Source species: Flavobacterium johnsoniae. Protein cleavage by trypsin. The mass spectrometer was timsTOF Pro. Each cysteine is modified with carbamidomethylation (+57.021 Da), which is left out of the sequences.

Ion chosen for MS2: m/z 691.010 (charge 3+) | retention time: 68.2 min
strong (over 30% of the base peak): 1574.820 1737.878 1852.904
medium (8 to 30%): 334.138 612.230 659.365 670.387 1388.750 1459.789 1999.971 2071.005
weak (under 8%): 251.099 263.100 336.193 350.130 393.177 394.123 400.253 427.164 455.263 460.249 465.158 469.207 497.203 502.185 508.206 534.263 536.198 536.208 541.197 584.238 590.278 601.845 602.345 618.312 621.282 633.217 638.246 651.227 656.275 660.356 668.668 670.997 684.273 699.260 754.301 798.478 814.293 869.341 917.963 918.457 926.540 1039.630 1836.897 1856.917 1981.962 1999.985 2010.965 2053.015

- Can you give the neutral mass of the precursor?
  2070.008 Da. Working: subtract the proton mass 1.00728 from the m/z, then multiply by 3.

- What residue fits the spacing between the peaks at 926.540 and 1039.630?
  The gap comes to 113.090. The residue that fits is leucine or isoleucine (L/I), residue mass 113.084.

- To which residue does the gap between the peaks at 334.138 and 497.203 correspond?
  That is a gap of 163.065, so it matches tyrosine (Y) (residue mass 163.063).

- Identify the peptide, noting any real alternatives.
  AFDYDAADYLQKPIAVDR (almost certain, 99%)

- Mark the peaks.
    1852.904 y16
  1574.820 y14
  1737.878 y15
  1459.789 y13
  670.387 y6
  334.138 b3
  1388.750 y12
  1999.971 y17
  612.230 b5
  2071.005 precursor
  659.365 y11(2+)
  926.540 y8
  798.478 y7
  602.345 y10(2+)+i
  601.845 y10(2+)
  1981.962 y17-H2O
  469.207 a4
  1039.630 y9
  460.249 y4
  918.457 y16-H2O(2+)+i
  394.123 int. DYD
  497.203 b4
  869.341 b8
  465.158 int. DYDA
  263.100 int. FD
  917.963 y16-H2O(2+)
  754.301 b7
  584.238 a5
  455.263 y8-NH3(2+)

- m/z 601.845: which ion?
  The ion y10(2+) accounts for m/z 601.845: the last 10 residues (YLQKPIAVDR), charge 2+.

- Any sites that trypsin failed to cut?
  Missed sites: 0.

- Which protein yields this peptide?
  Two component transcriptional regulator, LytTR family (Fjoh_3483, A5FE78), residues 89 to 106.